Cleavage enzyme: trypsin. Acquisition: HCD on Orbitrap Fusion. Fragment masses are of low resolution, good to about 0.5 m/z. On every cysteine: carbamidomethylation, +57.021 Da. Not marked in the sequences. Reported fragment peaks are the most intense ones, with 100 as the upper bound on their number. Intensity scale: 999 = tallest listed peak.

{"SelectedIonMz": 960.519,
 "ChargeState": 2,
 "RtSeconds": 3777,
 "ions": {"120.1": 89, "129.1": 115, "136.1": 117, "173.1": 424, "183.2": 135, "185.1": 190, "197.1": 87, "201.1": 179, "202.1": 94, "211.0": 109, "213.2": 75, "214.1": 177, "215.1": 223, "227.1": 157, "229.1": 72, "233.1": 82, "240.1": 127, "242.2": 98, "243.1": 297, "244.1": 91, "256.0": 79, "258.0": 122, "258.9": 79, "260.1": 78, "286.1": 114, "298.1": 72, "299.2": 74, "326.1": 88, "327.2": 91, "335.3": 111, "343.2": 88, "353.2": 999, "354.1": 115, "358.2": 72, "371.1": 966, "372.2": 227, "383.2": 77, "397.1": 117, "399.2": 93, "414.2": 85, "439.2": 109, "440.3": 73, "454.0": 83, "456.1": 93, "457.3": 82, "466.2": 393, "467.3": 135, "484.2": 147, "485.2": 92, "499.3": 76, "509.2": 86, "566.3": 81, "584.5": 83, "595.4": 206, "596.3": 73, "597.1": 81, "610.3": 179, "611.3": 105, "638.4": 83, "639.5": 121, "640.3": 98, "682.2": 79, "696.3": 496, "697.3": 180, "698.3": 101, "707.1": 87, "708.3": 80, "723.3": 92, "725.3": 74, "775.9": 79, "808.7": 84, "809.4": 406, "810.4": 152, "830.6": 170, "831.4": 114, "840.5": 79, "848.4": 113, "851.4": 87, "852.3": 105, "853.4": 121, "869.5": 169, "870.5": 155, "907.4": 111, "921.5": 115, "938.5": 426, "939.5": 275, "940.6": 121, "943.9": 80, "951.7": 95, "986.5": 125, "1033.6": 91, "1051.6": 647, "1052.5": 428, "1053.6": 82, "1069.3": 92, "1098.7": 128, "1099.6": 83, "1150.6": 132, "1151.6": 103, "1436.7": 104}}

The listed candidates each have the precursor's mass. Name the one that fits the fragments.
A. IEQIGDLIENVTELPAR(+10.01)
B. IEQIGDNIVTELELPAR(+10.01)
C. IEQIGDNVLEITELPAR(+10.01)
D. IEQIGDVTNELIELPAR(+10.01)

Chosen: C (IEQIGDNVLEITELPAR(+10.01)). Counting the matched b and y ions gives 12 for A, 13 for B, 16 for C and 12 for D.

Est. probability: 0.99
Peak identities: {"185.1": "y1+ +R(+10.01)", "256.0": "y2+ +A", "353.2": "y3+ +P", "466.2": "y4+ +L", "595.4": "y5+ +E", "696.3": "y6+ +T", "809.4": "y7+ +I", "938.5": "y8+ +E", "1051.6": "y9+ +L", "1150.6": "y10+ +V", "1436.7": "y13+ +GDN", "775.9": "y14++ +I", "243.1": "b2+ +IE", "371.1": "b3+ +Q", "484.2": "b4+ +I", "869.5": "b8+", "335.3": "y3-H2O+", "921.5": "y8-NH3+", "851.4": "b8-H2O+", "852.3": "b8-NH3+", "215.1": "a2+", "343.2": "a3+", "951.7": "prec-H2O++", "372.2": "b3+ iso1", "596.3": "y5+ iso1", "697.3": "y6+ iso1", "810.4": "y7+ iso1", "939.5": "y8+ iso1", "1052.5": "y9+ iso1", "1151.6": "y10+ iso1"}